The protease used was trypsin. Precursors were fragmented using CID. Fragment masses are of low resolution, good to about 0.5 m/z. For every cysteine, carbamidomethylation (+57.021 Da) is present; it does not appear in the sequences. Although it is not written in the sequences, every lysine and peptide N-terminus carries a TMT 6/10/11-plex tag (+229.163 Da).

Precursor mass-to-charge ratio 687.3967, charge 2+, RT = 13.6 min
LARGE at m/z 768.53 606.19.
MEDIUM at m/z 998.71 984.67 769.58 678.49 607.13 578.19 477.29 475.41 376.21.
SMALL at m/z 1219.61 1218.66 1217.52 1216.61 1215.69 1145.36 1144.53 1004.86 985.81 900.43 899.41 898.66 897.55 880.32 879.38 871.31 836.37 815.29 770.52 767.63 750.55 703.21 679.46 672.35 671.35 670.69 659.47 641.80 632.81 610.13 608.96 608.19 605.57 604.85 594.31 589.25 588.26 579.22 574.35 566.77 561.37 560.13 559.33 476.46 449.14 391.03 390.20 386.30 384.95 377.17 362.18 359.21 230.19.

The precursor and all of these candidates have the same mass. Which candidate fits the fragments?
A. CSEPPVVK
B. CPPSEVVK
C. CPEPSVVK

Choice A (CSEPPVVK). Series b and y, matched ions: 15 for A, 9 for B and 7 for C.

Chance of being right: 99%
Fragment assignments: y1-NH3 359.21 | a1 362.18 | y1 376.21 | y1 isotope 377.17 | y5++ 384.95 | b1 390.20 | b1 isotope 391.03 | y2 475.41 | y2 isotope 476.46 | b2 477.29 | y3 574.35 | a3 578.19 | b3-H2O 588.26 | b3-H2O isotope 589.25 | b3 606.19 | b3 isotope 607.13 | y4 671.35 | y4 isotope 672.35 | p-H2O++ 678.49 | b4 703.21 | y5-H2O 750.55 | y5 768.53 | y5 isotope 769.58 | y6 897.55 | y6 isotope 898.66 | b6 899.41 | b6 isotope 900.43 | y7 984.67 | y7 isotope 985.81 | b7 998.71